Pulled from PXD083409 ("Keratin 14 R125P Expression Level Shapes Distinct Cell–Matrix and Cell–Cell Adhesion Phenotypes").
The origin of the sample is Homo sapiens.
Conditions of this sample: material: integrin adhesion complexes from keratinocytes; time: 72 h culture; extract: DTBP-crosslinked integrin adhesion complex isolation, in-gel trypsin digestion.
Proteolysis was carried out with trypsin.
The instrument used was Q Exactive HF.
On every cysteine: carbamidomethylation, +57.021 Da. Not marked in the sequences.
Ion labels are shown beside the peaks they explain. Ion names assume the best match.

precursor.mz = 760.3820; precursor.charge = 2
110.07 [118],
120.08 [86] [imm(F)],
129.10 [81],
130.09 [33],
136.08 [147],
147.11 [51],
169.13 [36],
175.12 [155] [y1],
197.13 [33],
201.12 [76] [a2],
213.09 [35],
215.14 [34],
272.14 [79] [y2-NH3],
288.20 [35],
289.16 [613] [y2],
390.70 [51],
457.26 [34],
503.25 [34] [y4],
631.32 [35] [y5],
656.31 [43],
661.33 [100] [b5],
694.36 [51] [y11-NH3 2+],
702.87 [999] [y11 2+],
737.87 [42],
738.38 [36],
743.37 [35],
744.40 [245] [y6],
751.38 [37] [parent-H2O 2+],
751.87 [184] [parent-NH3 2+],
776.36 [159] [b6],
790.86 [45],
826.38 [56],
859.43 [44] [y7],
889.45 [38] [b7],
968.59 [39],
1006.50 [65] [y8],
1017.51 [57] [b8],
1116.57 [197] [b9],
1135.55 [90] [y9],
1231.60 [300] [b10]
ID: N(deam)LREFDLQVDNR, near certain
Precursor error: +4.5 ppm
Backbone bonds with an ion: 10 of 11
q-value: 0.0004
Protein match: Laminin subunit gamma-2 (LAMC2, Q13753)
Residues: 954-965
Precursor neutral mass: 1518.749 Da
Order not fixed by the main ion series: L2-R3